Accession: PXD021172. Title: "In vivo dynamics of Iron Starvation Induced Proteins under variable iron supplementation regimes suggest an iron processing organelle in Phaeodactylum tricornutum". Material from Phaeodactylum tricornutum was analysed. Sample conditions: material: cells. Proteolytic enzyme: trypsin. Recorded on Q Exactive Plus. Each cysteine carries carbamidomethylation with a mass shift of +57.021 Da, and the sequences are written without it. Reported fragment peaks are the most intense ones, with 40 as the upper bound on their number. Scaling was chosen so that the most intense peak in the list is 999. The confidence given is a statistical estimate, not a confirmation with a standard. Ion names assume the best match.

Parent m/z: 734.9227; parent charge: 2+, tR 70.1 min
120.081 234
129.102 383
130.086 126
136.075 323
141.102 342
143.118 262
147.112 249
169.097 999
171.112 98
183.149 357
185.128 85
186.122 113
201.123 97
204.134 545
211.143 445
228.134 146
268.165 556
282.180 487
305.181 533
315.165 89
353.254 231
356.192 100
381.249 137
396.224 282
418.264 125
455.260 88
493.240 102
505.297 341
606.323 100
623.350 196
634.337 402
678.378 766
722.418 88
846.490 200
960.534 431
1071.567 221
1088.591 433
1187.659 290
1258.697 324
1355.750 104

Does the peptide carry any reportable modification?
No, nothing to report.

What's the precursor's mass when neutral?
Taking the proton mass 1.00728 off the m/z and then multiplying by 2 gives 1467.831 Da.

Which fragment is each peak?
147.112 -> y1 +K, 204.134 -> y2 +G, 305.181 -> y3 +T, 418.264 -> y4 +L, 505.297 -> y5 +S, 634.337 -> y6 +E, 846.490 -> y8 +LV, 960.534 -> y9 +N, 1088.591 -> y10 +Q, 1187.659 -> y11 +V, 1258.697 -> y12 +A, 1355.750 -> y13 +P, 678.378 -> y13 2+, 211.143 -> b2 +IP, 282.180 -> b3 +A, 381.249 -> b4 +V, 623.350 -> b6 +QN, 129.102 -> y1-H2O, 130.086 -> y1-NH3, 186.122 -> y2-H2O, 1071.567 -> y10-NH3, 606.323 -> b6-NH3, 183.149 -> a2, 353.254 -> a4, 141.102 -> int. PA-CO, 143.118 -> int. AV-CO, 169.097 -> int. PA, 171.112 -> int. AV, 201.123 -> int. SL, 228.134 -> int. VQ, 268.165 -> int. PAV, 356.192 -> int. QNL, 396.224 -> int. PAVQ, 455.260 -> int. VQNL

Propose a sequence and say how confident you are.
IPAVQNLVESLTGK (99%)

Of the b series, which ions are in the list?
b2, b3, b4 and b6.

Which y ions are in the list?
y1, y2, y3, y4, y5, y6, y8, y9, y10, y11, y12 and y13.

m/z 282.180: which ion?
That's b3 at m/z 282.180, in other words the first 3 residues (IPA), charge 1+.